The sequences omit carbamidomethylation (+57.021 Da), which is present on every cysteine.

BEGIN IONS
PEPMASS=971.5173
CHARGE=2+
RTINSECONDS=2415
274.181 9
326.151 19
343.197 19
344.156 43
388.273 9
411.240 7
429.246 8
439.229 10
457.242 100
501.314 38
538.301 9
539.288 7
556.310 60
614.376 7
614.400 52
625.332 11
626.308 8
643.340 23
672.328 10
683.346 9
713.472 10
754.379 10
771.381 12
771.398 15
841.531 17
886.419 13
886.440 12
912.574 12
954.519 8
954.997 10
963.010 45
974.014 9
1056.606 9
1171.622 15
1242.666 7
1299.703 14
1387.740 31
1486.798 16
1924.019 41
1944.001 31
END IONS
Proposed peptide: NTQIVSGADGSAQVLNIVR
Conf.: high, 99%
PTMs: none | Elemental formula: C81H140N26O29 | Theoretical neutral mass: 1941.0280 Da | Explained intensity: 73% | Bonds covered: 12 of 18 | Species: Caulobacter vibrioides
Fragment annotation: 501.31 y4, 614.40 y5 +L, 713.47 y6 +V, 841.53 y7 +Q, 912.57 y8 +A, 1056.61 y10 +GS, 1171.62 y11 +D, 1242.67 y12 +A, 1299.70 y13 +G, 344.16 b3 +NTQ, 457.24 b4 +I, 556.31 b5 +V, 643.34 b6 +S, 771.40 b8 +GA, 886.42 b9 +D, 326.15 b3-H2O, 439.23 b4-H2O, 538.30 b5-H2O, 539.29 b5-NH3, 625.33 b6-H2O, 626.31 b6-NH3, 683.35 b7-NH3, 754.38 b8-NH3, 429.25 a4, 963.01 p-NH3(2+), 343.20 TQI internal

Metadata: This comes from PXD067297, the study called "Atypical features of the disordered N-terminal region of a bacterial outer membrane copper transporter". Species of origin: Caulobacter vibrioides NA1000. Sample details: strain: NA1000; medium: PYE. Enzyme used for proteolysis: trypsin. Data were collected on timsTOF Pro.